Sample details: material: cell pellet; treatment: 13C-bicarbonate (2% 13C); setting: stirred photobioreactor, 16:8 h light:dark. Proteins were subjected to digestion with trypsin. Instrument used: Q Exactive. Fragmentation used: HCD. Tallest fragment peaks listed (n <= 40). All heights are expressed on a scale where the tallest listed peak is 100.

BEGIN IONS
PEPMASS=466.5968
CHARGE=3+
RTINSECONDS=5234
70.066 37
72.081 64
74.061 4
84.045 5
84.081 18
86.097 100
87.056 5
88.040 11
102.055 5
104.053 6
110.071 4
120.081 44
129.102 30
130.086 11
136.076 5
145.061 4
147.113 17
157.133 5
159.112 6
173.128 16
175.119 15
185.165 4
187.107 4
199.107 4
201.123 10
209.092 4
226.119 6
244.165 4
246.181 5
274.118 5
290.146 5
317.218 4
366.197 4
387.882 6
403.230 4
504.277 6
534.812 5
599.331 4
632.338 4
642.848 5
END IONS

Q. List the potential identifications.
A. ISEGRPNVLDAVK
How sure: firm, 98%

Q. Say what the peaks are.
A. 147.11 y1 +K; 74.06 y1++; 246.18 y2 +V; 317.22 y3 +A; 159.11 y3++; 534.81 y10++; 599.33 y11++ +E; 642.85 y12++ +S; 201.12 b2 +IS; 129.10 y1-H2O; 130.09 y1-NH3; 173.13 a2; 70.07 immonium P; 72.08 immonium V; 84.05 immonium E-H2O; 84.08 immonium K-NH3; 86.10 immonium L/I; 87.06 immonium N; 88.04 immonium D; 102.06 immonium E

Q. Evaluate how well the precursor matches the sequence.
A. The error is +0.8 ppm, given a calculated m/z of 466.5964.